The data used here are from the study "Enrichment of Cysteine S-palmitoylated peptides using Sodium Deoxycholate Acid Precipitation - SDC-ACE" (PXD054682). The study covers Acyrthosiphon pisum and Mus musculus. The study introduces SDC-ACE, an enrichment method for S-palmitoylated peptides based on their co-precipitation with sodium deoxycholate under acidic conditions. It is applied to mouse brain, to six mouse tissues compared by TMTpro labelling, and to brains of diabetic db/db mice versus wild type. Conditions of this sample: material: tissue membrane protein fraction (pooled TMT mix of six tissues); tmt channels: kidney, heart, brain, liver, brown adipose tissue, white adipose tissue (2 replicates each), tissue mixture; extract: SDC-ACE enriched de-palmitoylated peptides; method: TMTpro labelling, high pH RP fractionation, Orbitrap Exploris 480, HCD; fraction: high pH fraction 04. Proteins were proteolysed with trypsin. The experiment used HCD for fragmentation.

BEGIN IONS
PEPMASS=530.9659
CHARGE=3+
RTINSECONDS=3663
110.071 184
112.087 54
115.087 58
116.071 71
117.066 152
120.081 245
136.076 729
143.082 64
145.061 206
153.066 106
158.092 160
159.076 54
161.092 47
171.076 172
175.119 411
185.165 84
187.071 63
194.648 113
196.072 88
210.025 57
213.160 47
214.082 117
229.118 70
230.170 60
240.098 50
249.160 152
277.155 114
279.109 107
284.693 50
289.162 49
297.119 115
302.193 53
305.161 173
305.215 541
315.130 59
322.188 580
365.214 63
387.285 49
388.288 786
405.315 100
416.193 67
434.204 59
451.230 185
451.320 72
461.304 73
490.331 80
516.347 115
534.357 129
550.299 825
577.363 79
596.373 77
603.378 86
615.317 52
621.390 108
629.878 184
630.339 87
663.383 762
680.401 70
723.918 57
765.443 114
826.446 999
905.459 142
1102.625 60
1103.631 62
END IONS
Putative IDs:
  GSSTK[TMTpro]YLVEFR (0.99)
Formula: C66[13C]7H116N16[15N]2O21 | Monoisotopic mass: 1589.8738 Da | Error: +1.3 ppm | Share of listed intensity explained: 70% | Measured neutral mass: 1589.876 Da
Peak assignments: imm(R-NH3) 112.087; a2 117.066; imm(F) 120.081; imm(Y) 136.076; b2 145.061; y1-NH3 158.092; y1 175.119; int(LV-CO) 185.165; int(LV) 213.160; b3-H2O 214.082; int(VE) 229.118; int(YL-CO) 249.160; int(YL) 277.155; y2-NH3 305.161; tag ion 305.215; b4-H2O 315.130; y2 322.188; y3-NH3 434.204; y3 451.230; int(TK[TMTpro]-H2O) 516.347; int(TK[TMTpro]) 534.357; y4 550.299; int(K[TMTpro]Y) 596.373; int(STK[TMTpro]-H2O) 603.378; int(STK[TMTpro]) 621.390; y7^2 629.878; y5 663.383; y8^2 680.401; y9^2 723.918; b5 765.443; y6 826.446